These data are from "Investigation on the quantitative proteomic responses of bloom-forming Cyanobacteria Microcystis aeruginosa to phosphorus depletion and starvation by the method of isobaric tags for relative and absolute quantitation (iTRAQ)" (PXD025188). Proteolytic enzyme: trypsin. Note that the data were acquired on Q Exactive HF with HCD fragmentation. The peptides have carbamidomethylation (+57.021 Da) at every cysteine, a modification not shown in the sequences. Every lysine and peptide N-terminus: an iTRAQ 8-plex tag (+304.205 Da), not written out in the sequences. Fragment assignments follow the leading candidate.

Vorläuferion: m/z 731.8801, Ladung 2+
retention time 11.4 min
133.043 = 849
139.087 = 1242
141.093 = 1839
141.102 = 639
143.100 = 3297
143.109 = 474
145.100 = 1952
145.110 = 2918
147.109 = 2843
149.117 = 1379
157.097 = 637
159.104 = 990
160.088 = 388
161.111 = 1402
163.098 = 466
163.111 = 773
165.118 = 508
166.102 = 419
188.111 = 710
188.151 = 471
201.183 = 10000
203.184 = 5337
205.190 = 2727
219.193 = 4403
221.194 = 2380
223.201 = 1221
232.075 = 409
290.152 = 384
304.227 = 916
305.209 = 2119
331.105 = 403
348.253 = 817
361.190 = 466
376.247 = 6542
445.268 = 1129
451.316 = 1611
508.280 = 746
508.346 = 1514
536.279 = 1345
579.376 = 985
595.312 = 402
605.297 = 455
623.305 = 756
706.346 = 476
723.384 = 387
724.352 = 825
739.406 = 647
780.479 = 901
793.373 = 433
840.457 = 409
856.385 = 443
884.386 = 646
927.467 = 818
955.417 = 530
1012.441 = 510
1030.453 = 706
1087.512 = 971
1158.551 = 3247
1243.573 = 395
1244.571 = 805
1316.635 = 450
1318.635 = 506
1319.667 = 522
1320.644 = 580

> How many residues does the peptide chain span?
It contains 8 residues.

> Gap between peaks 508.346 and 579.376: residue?
The gap is 71.030, which matches alanine (A), residue mass 71.037.

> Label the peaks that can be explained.
451.316 -> y1; 508.346 -> y2; 579.376 -> y3; 739.406 -> y4; 840.457 -> y5; 927.467 -> y6; 1087.512 -> y7; 376.247 -> b1; 536.279 -> b2; 623.305 -> b3; 724.352 -> b4; 884.386 -> b5; 955.417 -> b6; 1012.441 -> b7; 605.297 -> b3-H2O; 706.346 -> b4-H2O; 348.253 -> a1; 508.280 -> a2; 595.312 -> a3; 856.385 -> a5; 133.043 -> imm. C(cam); 305.209 -> intact tag

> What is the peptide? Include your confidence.
ACSTCAGK [firm, 99%]

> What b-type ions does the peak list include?
b1, b2, b3, b4, b5, b6 and b7.

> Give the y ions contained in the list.
y1, y2, y3, y4, y5, y6 and y7.

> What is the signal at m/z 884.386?
The identity of the m/z 884.386 peak is b5: the first 5 residues (ACSTC), charge 1+.

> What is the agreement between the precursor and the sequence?
Theoretical m/z 731.8837; mass error -5.0 ppm.